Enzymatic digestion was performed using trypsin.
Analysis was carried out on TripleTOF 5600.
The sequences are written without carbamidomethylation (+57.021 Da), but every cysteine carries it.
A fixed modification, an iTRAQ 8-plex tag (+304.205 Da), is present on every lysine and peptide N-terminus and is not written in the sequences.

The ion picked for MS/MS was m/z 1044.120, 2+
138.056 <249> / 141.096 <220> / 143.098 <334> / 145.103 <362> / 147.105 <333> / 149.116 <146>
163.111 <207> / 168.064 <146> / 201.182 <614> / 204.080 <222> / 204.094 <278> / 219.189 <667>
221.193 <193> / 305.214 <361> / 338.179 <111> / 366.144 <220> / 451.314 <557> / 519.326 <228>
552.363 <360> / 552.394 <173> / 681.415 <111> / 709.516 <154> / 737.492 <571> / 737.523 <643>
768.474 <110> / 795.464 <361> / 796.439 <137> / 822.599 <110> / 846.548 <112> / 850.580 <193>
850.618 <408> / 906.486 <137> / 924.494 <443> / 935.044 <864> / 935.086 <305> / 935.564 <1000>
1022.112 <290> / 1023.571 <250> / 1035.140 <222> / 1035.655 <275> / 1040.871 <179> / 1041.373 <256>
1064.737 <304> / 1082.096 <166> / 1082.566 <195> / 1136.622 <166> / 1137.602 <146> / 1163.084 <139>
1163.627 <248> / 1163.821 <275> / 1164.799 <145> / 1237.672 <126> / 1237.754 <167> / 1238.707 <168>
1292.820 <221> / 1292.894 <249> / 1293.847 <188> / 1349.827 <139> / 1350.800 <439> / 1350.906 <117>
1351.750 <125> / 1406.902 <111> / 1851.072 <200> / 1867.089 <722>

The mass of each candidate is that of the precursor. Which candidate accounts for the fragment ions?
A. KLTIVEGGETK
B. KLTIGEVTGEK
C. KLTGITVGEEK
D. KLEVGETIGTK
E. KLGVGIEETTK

A, peptide KLTIVEGGETK.

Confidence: 99%
Marked peaks: tag ion = 305.21; y1 = 451.31; y2 = 552.36; y3 = 681.42; a1 = 709.52; b1 = 737.52; b9++ = 768.47; y5 = 795.46; a2 = 822.60; b2 = 850.62; y6-H2O = 906.49; y6 = 924.49; y7 = 1023.57; parent-H2O++ = 1035.14; parent-NH3++ = 1035.66; b4 = 1064.74; b5 = 1163.82; y9 = 1237.67; b6 = 1292.82; y10 = 1350.80; b8 = 1406.90